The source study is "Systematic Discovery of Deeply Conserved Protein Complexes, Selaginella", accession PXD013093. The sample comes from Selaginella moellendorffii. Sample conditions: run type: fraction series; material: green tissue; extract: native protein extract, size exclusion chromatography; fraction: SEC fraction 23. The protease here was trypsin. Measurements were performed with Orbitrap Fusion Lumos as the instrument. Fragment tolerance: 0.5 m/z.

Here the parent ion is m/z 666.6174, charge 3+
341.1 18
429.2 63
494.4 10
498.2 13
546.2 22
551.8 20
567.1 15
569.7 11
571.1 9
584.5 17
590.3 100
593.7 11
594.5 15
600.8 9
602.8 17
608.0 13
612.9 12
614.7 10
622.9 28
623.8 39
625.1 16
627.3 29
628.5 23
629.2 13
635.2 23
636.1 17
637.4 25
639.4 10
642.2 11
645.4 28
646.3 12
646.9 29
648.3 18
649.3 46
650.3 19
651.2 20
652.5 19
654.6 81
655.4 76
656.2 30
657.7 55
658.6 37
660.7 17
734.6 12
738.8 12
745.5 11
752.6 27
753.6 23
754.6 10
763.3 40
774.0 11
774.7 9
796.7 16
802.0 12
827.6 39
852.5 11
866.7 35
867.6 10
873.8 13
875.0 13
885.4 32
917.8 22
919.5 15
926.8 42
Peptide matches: {"DDDKYDHDKDQESPYK": "99%"}
Modified residues: none
Elemental formula: C84H120N22O35
Calculated monoisotopic mass: 1996.8286 Da
Intensity explained: 24%
Backbone bonds with an ion: 9 of 15
From protein: Germin-like protein (SELMODRAFT_270502, D8R122)
Position in protein: 49-64
Taxon: Selaginella moellendorffii
Order not shown by the fragments: D3-K4, H7-D8, D10-E12, P14-Y15
Peaks accounted for:
341.1 18 unassigned
429.2 63 unassigned
494.4 10 y4
498.2 13 y8++
546.2 22 unassigned
551.8 20 unassigned
567.1 15 b9++
569.7 11 unassigned
571.1 9 unassigned
584.5 17 unassigned
590.3 100 y14+++
593.7 11 unassigned
594.5 15 unassigned
600.8 9 unassigned
602.8 17 unassigned
608.0 13 unassigned
612.9 12 unassigned
614.7 10 unassigned
622.9 28 unassigned
623.8 39 y10++
625.1 16 unassigned
627.3 29 unassigned
628.5 23 unassigned
629.2 13 unassigned
635.2 23 unassigned
636.1 17 unassigned
637.4 25 b5
639.4 10 unassigned
642.2 11 unassigned
645.4 28 unassigned
646.3 12 unassigned
646.9 29 unassigned
648.3 18 unassigned
649.3 46 unassigned
650.3 19 unassigned
651.2 20 unassigned
652.5 19 unassigned
654.6 81 unassigned
655.4 76 unassigned
656.2 30 unassigned
657.7 55 unassigned
658.6 37 unassigned
660.7 17 unassigned
734.6 12 unassigned
738.8 12 unassigned
745.5 11 unassigned
752.6 27 b6
753.6 23 unassigned
754.6 10 unassigned
763.3 40 y12++
774.0 11 unassigned
774.7 9 unassigned
796.7 16 b13++
802.0 12 unassigned
827.6 39 unassigned
852.5 11 unassigned
866.7 35 y7
867.6 10 y7 13C
873.8 13 unassigned
875.0 13 unassigned
885.4 32 unassigned
917.8 22 unassigned
919.5 15 unassigned
926.8 42 b15++